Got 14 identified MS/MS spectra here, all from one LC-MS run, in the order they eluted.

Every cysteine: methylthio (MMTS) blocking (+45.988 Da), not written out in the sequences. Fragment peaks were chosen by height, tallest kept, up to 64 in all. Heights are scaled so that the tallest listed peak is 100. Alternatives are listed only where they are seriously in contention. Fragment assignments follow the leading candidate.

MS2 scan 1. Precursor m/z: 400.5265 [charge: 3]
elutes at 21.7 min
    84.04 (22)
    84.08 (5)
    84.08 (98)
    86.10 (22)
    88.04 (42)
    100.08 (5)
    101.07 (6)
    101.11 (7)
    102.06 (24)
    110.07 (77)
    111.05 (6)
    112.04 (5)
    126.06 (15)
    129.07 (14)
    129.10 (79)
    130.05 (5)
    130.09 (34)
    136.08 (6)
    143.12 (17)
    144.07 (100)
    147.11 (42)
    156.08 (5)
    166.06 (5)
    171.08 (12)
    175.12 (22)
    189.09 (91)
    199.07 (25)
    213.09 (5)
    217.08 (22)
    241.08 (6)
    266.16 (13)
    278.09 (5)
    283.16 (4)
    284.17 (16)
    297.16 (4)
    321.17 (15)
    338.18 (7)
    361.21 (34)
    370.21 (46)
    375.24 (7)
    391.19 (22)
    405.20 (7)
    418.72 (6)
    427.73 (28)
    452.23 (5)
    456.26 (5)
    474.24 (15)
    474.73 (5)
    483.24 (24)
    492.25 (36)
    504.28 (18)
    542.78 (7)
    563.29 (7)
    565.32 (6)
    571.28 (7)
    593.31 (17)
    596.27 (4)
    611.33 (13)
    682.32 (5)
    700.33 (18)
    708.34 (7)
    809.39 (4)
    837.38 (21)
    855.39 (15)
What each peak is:
147.11 y1 +K
284.17 y2 +H
370.21 y6 2+
427.73 y7 2+ +D
492.25 y8 2+ +E
542.78 y9 2+ +T
217.08 b2 +DT
129.10 y1-H2O
130.09 y1-NH3
266.16 y2-H2O
452.23 y4-H2O
361.21 y6-H2O 2+
418.72 y7-H2O 2+
483.24 y8-H2O 2+
199.07 b2-H2O
88.04 a1
189.09 a2
456.26 internal-LRGE
84.04 Imm-E-H2O
84.08 Imm-K-NH3
86.10 Imm-L/I
101.11 Imm-K
102.06 Imm-E
110.07 Imm-H
Rank 1: DTEDLRGEHK (near certain, 99%)
Chemical formula: C48H78N16O20; Explained intensity: 63%; Backbone bonds with an ion: 6 of 9; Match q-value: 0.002; Protein match: Trafficking protein particle complex III-specific subunit 85 (TRS85, P46944)

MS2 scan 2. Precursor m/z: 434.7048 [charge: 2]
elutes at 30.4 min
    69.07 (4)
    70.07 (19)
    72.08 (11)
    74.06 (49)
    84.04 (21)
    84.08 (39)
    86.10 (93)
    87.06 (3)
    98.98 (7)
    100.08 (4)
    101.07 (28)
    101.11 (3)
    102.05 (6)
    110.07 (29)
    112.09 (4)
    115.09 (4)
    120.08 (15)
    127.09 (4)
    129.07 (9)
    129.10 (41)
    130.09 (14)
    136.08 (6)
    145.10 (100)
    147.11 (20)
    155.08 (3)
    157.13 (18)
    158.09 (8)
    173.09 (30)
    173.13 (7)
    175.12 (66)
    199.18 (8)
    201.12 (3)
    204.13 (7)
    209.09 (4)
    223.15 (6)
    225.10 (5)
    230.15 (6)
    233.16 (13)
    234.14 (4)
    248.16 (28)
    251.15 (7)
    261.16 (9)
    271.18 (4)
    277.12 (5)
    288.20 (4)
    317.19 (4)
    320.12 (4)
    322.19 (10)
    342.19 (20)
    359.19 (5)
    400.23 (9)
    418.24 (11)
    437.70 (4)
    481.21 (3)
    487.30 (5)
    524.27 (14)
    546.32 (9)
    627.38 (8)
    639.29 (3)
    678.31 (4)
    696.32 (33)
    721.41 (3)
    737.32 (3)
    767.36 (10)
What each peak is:
147.11 y1 +K
248.16 y2 +T
524.27 y4 +FE
639.29 y5 +D
696.32 y6 +G
767.36 y7 +A
173.09 b2 +TA
129.10 y1-H2O
130.09 y1-NH3
230.15 y2-H2O
359.19 y3-H2O
678.31 y6-H2O
155.08 b2-H2O
74.06 a1
145.10 a2
320.12 internal-GDF
84.04 Imm-E-H2O
84.08 Imm-K-NH3
101.11 Imm-K
102.05 Imm-E
120.08 Imm-F
Rank 1: TAGDFETK (near certain, 99%)
Chemical formula: C37H57N9O15; Explained intensity: 48%; Backbone bonds with an ion: 6 of 7; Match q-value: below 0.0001; Protein match: Trafficking protein particle complex subunit 31 (TRS31, Q03337)

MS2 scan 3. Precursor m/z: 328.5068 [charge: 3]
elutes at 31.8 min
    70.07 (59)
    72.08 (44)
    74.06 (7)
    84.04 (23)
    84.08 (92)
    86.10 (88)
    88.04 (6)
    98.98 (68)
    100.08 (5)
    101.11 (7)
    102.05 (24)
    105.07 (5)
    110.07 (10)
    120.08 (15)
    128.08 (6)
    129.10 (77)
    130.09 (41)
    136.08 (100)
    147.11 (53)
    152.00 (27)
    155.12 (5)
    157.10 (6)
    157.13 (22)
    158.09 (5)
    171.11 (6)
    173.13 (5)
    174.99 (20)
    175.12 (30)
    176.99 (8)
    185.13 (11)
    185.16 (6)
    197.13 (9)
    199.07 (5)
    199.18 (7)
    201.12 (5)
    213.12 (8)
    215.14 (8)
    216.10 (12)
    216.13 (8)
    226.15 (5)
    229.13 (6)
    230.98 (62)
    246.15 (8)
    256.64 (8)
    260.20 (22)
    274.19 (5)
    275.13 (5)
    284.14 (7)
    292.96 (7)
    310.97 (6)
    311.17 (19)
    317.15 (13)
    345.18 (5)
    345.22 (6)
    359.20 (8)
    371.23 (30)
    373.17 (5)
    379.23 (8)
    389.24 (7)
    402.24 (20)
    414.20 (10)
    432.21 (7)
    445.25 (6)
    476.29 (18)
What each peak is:
147.11 y1 +K
74.06 y1 2+
260.20 y2 +L
389.24 y3 +E
216.13 b2 +SK
345.18 b3 +E
432.21 b4 +S
129.10 y1-H2O
130.09 y1-NH3
371.23 y3-H2O
311.17 y5-H2O 2+
414.20 b4-H2O
84.04 Imm-E-H2O
84.08 Imm-K-NH3
86.10 Imm-L/I
101.11 Imm-K
102.05 Imm-E
136.08 Imm-Y
Rank 1: SKESYELK (near certain, 99%)
Chemical formula: C43H70N10O16; Explained intensity: 50%; Backbone bonds with an ion: 6 of 7; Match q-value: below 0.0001; Protein match: Casein kinase II subunit beta (CKB1, P43639)

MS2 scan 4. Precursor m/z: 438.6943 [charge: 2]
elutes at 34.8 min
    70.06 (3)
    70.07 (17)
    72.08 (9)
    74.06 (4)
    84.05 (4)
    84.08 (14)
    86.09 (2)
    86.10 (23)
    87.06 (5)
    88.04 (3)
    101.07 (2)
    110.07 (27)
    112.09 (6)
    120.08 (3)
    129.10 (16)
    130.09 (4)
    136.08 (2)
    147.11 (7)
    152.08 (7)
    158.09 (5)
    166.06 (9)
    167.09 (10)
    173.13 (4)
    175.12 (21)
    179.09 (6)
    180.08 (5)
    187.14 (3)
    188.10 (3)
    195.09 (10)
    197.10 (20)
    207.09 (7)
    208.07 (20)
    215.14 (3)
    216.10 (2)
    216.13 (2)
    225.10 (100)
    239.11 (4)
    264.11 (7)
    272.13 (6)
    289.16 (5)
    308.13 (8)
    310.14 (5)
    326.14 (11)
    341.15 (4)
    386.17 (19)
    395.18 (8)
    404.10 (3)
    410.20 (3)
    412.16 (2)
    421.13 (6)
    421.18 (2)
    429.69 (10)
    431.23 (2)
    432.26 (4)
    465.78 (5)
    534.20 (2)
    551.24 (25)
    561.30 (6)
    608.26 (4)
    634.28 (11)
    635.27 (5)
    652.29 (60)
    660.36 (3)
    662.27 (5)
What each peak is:
175.12 y1 +R
289.16 y2 +N
551.24 y4 +LC
652.29 y5 +T
395.18 y6 2+ +H
225.10 b2 +SH
326.14 b3 +T
158.09 y1-NH3
272.13 y2-NH3
421.13 y3-NH3
634.28 y5-H2O
635.27 y5-NH3
386.17 y6-H2O 2+
207.09 b2-H2O
308.13 b3-H2O
197.10 a2
429.69 precursor-H2O 2+
187.14 internal-TL-CO
215.14 internal-TL
239.11 internal-HT
86.10 Imm-L/I
110.07 Imm-H
112.09 Imm-R-NH3
Rank 1: SHTLCNR (near certain, 99%)
Chemical formula: C33H57N13O11S2; Explained intensity: 63%; Backbone bonds with an ion: 5 of 6; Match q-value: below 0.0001

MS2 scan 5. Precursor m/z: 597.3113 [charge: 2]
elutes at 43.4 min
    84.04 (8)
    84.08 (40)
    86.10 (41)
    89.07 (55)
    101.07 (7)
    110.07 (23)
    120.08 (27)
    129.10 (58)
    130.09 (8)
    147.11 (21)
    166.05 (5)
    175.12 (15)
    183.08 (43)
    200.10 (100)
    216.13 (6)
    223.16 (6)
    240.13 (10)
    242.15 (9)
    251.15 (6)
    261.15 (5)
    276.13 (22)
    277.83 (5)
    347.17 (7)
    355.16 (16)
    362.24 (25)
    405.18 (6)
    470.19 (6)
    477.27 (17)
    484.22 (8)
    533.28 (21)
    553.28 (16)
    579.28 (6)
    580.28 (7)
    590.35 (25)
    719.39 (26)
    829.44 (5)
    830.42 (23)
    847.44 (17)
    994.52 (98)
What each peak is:
147.11 y1 +K
362.24 y3 +SK
477.27 y4 +D
590.35 y5 +L
719.39 y6 +E
847.44 y7 +Q
994.52 y8 +F
200.10 b2 +AQ
347.17 b3 +F
129.10 y1-H2O
130.09 y1-NH3
829.44 y7-H2O
830.42 y7-NH3
553.28 y9-NH3 2+
183.08 b2-NH3
216.13 internal-SK
276.13 internal-QF
84.04 Imm-E-H2O
84.08 Imm-K-NH3
86.10 Imm-L/I
101.07 Imm-Q
120.08 Imm-F
Rank 1: AQFQELDSKK (near certain, 99%)
Chemical formula: C52H84N14O18; Explained intensity: 75%; Backbone bonds with an ion: 7 of 9; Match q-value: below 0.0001; Protein match: 26S proteasome regulatory subunit RPN9 (RPN9, Q04062)

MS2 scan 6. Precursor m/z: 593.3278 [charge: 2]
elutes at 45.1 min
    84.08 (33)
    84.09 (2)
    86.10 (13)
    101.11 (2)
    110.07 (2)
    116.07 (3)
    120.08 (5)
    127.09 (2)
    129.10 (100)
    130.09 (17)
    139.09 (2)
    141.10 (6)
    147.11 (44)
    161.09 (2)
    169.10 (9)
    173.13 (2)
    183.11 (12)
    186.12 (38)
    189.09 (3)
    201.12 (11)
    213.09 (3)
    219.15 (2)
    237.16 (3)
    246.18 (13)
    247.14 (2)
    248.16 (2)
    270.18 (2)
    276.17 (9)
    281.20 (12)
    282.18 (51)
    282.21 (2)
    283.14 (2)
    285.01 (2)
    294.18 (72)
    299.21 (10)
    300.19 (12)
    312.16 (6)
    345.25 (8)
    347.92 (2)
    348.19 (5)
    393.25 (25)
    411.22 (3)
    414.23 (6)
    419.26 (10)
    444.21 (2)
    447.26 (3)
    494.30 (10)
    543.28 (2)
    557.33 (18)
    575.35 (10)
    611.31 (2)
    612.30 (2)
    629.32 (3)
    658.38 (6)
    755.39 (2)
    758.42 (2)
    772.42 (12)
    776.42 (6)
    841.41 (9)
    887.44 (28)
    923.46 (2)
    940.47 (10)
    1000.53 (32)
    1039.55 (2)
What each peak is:
147.11 y1 +K
246.18 y2 +V
345.25 y3 +V
557.33 y5 +PD
658.38 y6 +T
772.42 y7 +N
887.44 y8 +D
1000.53 y9 +L
186.12 b2 +GK
299.21 b3 +L
414.23 b4 +D
629.32 b6 +NT
841.41 b8 +PD
940.47 b9 +V
129.10 y1-H2O
130.09 y1-NH3
755.39 y7-NH3
169.10 b2-NH3
281.20 b3-H2O
282.18 b3-NH3
611.31 b6-H2O
612.30 b6-NH3
213.09 internal-PD
312.16 internal-PDV
411.22 internal-PDVV
444.21 internal-LDNT
84.08 Imm-K-NH3
86.10 Imm-L/I
101.11 Imm-K
Rank 1: GKLDNTPDVVK (near certain, 99%)
Chemical formula: C51H88N14O18; Explained intensity: 67%; Backbone bonds with an ion: 8 of 10; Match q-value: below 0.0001; Protein match: Isocitrate dehydrogenase [NADP] cytoplasmic (IDP2, P41939)

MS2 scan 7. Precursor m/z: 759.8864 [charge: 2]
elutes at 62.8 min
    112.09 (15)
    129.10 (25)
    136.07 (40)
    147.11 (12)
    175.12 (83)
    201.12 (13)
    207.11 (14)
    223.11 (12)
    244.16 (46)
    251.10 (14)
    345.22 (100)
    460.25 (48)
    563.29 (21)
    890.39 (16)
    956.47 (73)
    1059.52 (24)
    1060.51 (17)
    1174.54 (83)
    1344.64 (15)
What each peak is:
175.12 y1 +R
345.22 y3 +AV
460.25 y4 +D
956.47 y10
563.29 b5
1059.52 b11
1174.54 b12 +D
1344.64 b14 +AV
207.11 a2
112.09 Imm-R-NH3
Rank 1: SFTARPLGGGDDAVR (very likely, 90%)
Chemical formula: C64H103N21O22; Explained intensity: 71%; Backbone bonds with an ion: 4 of 14; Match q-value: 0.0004; Protein match: E3 ubiquitin-protein ligase TOM1 (TOM1, Q03280)

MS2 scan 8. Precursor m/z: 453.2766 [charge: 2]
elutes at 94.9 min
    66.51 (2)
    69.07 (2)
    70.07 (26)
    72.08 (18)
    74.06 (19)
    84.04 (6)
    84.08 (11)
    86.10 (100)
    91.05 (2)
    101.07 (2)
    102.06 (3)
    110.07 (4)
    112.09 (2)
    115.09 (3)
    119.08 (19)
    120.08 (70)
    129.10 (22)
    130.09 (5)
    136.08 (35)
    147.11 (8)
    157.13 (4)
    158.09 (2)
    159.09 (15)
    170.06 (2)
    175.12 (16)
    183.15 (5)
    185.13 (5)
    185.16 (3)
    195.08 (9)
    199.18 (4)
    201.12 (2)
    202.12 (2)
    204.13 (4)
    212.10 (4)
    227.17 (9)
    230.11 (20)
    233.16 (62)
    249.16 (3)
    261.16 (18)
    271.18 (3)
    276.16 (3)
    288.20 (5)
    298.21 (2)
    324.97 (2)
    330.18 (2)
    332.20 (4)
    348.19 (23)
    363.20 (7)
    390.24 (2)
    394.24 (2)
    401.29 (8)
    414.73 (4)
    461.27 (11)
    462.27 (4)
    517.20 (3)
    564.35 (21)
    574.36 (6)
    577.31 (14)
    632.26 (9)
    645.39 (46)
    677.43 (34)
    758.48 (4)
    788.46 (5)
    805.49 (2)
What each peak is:
147.11 y1 +K
204.13 y2 +G
348.19 y4 +SG
461.27 y5 +I
574.36 y6 +L
758.48 y8 +IA
261.16 b2 +FI
332.20 b3 +A
645.39 b6 +LIS
129.10 y1-H2O
130.09 y1-NH3
330.18 y4-H2O
233.16 a2
157.13 internal-IA-CO
185.13 internal-IA
199.18 internal-LI-CO
201.12 internal-IS
227.17 internal-LI
298.21 internal-IAL
84.08 Imm-K-NH3
86.10 Imm-L/I
120.08 Imm-F
Rank 1: FIALISGGK (near certain, 99%)
Chemical formula: C43H72N10O11; Explained intensity: 55%; Backbone bonds with an ion: 8 of 8; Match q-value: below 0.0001; Protein match: Diphthine--ammonia ligase (DPH6, Q12429)

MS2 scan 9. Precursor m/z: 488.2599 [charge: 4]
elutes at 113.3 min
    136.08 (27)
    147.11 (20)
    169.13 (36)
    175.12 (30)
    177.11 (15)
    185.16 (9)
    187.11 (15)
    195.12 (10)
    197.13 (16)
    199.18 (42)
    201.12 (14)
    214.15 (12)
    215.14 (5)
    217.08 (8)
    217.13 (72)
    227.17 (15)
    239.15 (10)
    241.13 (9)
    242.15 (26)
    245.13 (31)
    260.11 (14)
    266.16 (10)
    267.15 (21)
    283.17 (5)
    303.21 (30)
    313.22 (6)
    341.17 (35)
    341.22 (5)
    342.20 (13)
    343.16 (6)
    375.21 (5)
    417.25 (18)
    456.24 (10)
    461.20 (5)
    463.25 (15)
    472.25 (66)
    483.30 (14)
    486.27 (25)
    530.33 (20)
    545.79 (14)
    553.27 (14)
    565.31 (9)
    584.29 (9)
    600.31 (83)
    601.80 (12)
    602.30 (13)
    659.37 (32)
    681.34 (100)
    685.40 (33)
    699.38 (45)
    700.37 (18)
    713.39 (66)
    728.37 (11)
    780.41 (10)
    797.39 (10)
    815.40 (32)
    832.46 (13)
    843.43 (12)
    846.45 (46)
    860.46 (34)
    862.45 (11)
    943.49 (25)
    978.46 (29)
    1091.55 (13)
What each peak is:
147.11 y1 +K
483.30 y4 +AHK
699.38 y6 +TD
846.45 y7 +F
943.49 y8 +P
472.25 y8 2+
545.79 y9 2+ +F
486.27 b4
600.31 b5 +N
713.39 b6 +L
860.46 b7 +F
463.25 y8-H2O 2+
241.13 b2-NH3
843.43 b7-NH3
685.40 a6
832.46 a7
343.16 internal-VEN
456.24 internal-VENL
461.20 internal-PFTD
Rank 1: TRVENLFFPFTDAHKK (near certain, 99%)
Chemical formula: C91H136N24O24; Explained intensity: 38%; Backbone bonds with an ion: 9 of 15; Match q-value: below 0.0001; Protein match: E3 ubiquitin-protein ligase TOM1 (TOM1, Q03280)
Likely co-fragmented peptide: IMQIYSYFDKR (3+, m/z 488.58): y1 175.12, y2 303.21, y4 565.31, y5 728.37, y6 815.40, y8 1091.55

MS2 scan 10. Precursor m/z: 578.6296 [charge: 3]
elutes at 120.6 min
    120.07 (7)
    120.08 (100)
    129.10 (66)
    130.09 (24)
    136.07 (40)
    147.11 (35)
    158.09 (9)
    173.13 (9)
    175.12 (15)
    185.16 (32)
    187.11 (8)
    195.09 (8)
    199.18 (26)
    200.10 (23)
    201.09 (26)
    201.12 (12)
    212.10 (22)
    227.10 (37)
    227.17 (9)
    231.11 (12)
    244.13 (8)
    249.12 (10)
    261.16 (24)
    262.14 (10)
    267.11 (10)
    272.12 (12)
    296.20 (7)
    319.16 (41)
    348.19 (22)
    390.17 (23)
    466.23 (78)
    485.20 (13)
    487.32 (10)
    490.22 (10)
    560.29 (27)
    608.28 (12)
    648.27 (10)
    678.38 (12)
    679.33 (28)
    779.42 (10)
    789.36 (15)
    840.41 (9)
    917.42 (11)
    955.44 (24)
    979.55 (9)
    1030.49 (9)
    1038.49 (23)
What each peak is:
147.11 y1 +K
262.14 y2 +D
319.16 y3 +G
466.23 y4 +F
678.38 y6 +VI
779.42 y7 +T
227.17 b2 +LI
679.33 b6
955.44 b8 +FE
129.10 y1-H2O
130.09 y1-NH3
244.13 y2-H2O
1038.49 b9-H2O
199.18 a2
173.13 internal-TV-CO
195.09 internal-HG
201.12 internal-TV
261.16 internal-IF
267.11 internal-EH
120.08 Imm-F
Rank 1: LIEHGEFETVIFGDK (near certain, 99%)
Chemical formula: C80H120N18O25; Explained intensity: 56%; Backbone bonds with an ion: 8 of 14; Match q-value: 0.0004; Protein match: Inositol hexakisphosphate and diphosphoinositol-pentakisphosphate kinase (VIP1, Q06685)

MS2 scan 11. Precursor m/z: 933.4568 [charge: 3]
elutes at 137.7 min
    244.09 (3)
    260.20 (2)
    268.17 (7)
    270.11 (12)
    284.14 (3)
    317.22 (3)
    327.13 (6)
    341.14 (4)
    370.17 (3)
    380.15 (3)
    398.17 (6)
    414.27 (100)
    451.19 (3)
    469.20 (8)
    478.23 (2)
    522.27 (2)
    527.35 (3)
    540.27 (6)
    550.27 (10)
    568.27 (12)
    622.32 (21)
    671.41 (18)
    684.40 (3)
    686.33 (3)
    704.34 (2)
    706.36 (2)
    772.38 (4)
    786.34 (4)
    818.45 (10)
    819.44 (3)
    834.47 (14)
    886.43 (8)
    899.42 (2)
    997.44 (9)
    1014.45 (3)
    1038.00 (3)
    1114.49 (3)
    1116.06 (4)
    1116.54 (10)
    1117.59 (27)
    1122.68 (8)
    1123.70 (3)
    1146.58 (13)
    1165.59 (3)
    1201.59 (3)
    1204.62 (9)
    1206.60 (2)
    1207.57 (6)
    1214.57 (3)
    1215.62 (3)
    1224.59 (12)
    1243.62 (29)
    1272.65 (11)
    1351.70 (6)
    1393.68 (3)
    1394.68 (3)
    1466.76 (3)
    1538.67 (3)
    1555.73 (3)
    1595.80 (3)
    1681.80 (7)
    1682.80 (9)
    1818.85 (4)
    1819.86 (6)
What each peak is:
684.40 y6
1146.58 y10
1243.62 y11 +P
622.32 y11 2+
244.09 b2 +QD
786.34 b6
899.42 b7 +I
1014.45 b8 +D
1224.59 b10 +PL
1555.73 b13 +PAY
997.44 b8-NH3
1206.60 b10-H2O
1207.57 b10-NH3
1818.85 b16-H2O
1819.86 b16-NH3
Rank 1: QDLYEHIDPLPAYPPSYDLVNPNK (very likely, 90%)
Chemical formula: C129H188N30O40; Explained intensity: 24%; Backbone bonds with an ion: 8 of 23; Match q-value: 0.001; Protein match: PH domain-containing protein YHR131C (YHR131C, P38835)

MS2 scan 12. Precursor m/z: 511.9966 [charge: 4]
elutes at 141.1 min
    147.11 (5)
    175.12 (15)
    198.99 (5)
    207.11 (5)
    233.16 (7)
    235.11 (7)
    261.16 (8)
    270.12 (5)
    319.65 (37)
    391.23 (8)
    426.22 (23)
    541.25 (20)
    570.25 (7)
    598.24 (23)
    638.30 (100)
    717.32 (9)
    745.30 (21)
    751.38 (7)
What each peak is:
175.12 y1 +R
426.22 y3 +NH
541.25 y4 +D
638.30 y5 +P
319.65 y5 2+
751.38 y6 +L
598.24 b4-H2O
745.30 b5-H2O
207.11 internal-SF-CO
233.16 internal-FL-CO
235.11 internal-SF
261.16 internal-FL
Rank 1: EWYHFPSSFLLPDNHR (very likely, 90%)
Chemical formula: C97H129N25O25; Explained intensity: 88%; Backbone bonds with an ion: 5 of 15; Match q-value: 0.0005; Protein match: Alpha-1,2-mannosyltransferase ALG9 (ALG9, P53868)

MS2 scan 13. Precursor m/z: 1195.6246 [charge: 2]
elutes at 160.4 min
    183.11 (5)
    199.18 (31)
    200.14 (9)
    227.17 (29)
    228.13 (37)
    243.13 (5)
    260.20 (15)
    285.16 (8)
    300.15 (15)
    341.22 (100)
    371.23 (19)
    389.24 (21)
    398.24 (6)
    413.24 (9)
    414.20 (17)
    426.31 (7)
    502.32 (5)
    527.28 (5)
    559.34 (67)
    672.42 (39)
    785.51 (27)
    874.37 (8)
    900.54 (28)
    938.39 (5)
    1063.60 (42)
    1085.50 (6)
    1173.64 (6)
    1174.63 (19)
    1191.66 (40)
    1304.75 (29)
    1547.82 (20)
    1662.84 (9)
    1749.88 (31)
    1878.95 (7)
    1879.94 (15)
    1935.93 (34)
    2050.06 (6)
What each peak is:
260.20 y2 +IK
389.24 y3 +E
502.32 y4 +L
559.34 y5 +G
672.42 y6 +L
785.51 y7 +I
900.54 y8 +D
1063.60 y9 +Y
1191.66 y10 +Q
1304.75 y11 +I
1547.82 y13 +NE
1662.84 y14 +D
1749.88 y15 +S
1878.95 y16 +E
1935.93 y17 +G
227.17 b2 +II
341.22 b3 +N
1085.50 b10
371.23 y3-H2O
1173.64 y10-H2O
1174.63 y10-NH3
199.18 a2
200.14 internal-IN-CO
228.13 internal-IN
243.13 internal-EI
285.16 internal-NLG
300.15 internal-LGE
398.24 internal-INLG
413.24 internal-LGLE
414.20 internal-NLGE
Rank 1: IINLGESDNEIQYDILGLEIK isolated at M+1 (very likely, 90%)
Chemical formula: C106H173N25O37; Explained intensity: 93%; Backbone bonds with an ion: 17 of 20

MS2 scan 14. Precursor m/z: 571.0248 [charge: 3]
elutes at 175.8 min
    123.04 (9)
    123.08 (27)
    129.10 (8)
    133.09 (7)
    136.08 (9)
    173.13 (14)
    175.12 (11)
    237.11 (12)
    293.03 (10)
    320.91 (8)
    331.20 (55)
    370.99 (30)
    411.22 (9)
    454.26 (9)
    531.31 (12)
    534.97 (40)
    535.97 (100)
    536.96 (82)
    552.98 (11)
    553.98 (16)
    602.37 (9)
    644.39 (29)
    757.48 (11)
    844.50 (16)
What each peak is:
331.20 y3 +PSK
531.31 y5 +SL
644.39 y6 +L
757.48 y7 +L
844.50 y8 +S
129.10 y1-H2O
173.13 a2
Rank 1: ISIVEVLLSLLSLPSK (very likely, 90%)
Chemical formula: C80H143N17O23; Explained intensity: 27%; Backbone bonds with an ion: 5 of 15; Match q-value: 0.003; Protein match: eIF-2-alpha kinase activator GCN1 (GCN1, P33892)

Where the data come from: This one is from Saccharomyces cerevisiae. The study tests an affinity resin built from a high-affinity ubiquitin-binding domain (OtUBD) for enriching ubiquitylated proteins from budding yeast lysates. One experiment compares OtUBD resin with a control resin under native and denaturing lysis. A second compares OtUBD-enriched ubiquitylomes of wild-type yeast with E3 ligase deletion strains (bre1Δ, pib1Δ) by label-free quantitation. Sample conditions: material: whole cell lysate, affinity pulldown eluate; medium: YPD; time: mid-exponential phase. Protein digestion was performed with trypsin. The instrument in this experiment was Q Exactive.